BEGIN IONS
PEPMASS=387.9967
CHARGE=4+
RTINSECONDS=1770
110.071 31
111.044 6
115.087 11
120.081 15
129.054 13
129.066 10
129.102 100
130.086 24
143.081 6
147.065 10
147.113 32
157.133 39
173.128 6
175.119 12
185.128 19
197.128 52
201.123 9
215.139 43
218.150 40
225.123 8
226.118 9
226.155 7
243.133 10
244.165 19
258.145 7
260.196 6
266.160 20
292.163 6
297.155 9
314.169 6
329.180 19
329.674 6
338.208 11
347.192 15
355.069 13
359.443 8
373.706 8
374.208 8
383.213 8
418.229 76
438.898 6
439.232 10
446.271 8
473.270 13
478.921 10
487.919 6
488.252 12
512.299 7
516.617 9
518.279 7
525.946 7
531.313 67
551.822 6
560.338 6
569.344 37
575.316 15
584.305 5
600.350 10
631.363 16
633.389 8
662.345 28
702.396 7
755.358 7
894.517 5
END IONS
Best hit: ALVKPQAIKPKMPK
Conf.: probable, 90%
Monoisotopic mass: 1547.9585 Da
Share of listed intensity explained: 28%
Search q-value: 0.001
Residues whose order the peaks leave open: A1-L2, P5-K9, P10-M12
Matched peaks: 129.10 y1-H2O | 157.13 a2 | 569.34 y10(2+) | 147.11 y1 | 130.09 y1-NH3 | 244.17 y2 | 185.13 b2 | 600.35 y5 | 633.39 y11(2+) | 512.30 y9-NH3(2+) | 226.16 y2-H2O

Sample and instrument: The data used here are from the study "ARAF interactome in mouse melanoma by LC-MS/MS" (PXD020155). The sample comes from Mus musculus. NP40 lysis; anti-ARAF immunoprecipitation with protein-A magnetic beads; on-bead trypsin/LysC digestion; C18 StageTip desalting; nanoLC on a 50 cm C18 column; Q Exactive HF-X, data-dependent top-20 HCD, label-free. Sample conditions: strain: NRAS-mutated mouse melanoma cells; material: cultured melanoma cells; medium: HAM F-12 with 10% fetal bovine serum; extract: anti-ARAF immunoprecipitation, on-bead tryptic digest. Digestion enzyme: trypsin. How were the spectra acquired? On Q Exactive HF-X, using HCD.